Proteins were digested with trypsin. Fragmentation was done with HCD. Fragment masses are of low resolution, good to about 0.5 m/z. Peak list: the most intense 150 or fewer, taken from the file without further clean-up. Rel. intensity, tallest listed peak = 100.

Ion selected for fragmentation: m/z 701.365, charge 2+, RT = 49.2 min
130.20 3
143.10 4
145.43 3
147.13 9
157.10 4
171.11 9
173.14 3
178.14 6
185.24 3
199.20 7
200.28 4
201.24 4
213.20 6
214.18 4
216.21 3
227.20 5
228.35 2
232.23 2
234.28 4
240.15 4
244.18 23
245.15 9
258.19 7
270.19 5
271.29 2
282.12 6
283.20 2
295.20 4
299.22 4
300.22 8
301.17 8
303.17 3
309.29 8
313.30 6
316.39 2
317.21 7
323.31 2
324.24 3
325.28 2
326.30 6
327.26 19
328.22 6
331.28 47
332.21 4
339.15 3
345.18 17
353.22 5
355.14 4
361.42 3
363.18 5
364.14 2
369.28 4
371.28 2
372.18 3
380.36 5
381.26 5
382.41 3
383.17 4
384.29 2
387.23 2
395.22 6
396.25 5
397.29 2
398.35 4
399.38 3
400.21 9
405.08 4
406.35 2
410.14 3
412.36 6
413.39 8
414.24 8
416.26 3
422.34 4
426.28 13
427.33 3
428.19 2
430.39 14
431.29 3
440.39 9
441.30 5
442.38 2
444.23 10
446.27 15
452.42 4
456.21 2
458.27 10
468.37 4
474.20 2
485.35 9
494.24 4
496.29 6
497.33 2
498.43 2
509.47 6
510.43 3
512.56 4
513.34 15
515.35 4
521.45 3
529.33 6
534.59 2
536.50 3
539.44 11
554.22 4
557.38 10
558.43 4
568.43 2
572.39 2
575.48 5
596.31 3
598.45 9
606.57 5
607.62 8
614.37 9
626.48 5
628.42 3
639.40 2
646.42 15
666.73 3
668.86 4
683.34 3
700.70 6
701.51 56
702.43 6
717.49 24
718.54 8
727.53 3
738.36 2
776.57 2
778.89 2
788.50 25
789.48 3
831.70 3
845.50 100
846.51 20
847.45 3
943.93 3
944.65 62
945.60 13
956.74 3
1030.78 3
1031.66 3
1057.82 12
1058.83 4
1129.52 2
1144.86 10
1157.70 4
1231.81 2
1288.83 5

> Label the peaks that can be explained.
147.13 y1+
234.28 y2+
331.28 y3+
446.27 y4+
575.48 y5+
646.42 y6+
717.49 y7+
788.50 y8+
845.50 y9+
944.65 y10+
1057.82 y11+
1144.86 y12+
171.11 b2+
258.19 b3+
345.18 b4+
458.27 b5+
557.38 b6+
614.37 b7+
956.74 b11+
240.15 b3-H2O+
327.26 b4-H2O+
440.39 b5-H2O+
539.44 b6-H2O+
430.39 a5+
718.54 y7+ isotope
789.48 y8+ isotope
846.51 y9+ isotope
945.60 y10+ isotope
1058.83 y11+ isotope

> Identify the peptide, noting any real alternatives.
IGSSLVGAAAEDPSK (firm)

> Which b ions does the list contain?
b2, b3, b4, b5, b6, b7 and b11.

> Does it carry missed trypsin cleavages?
Zero.

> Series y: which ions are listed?
y1, y2, y3, y4, y5, y6, y7, y8, y9, y10, y11 and y12.

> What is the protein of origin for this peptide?
V-type ATP synthase, K subunit (DR_0696, Q9RWH2), residues 61 to 75.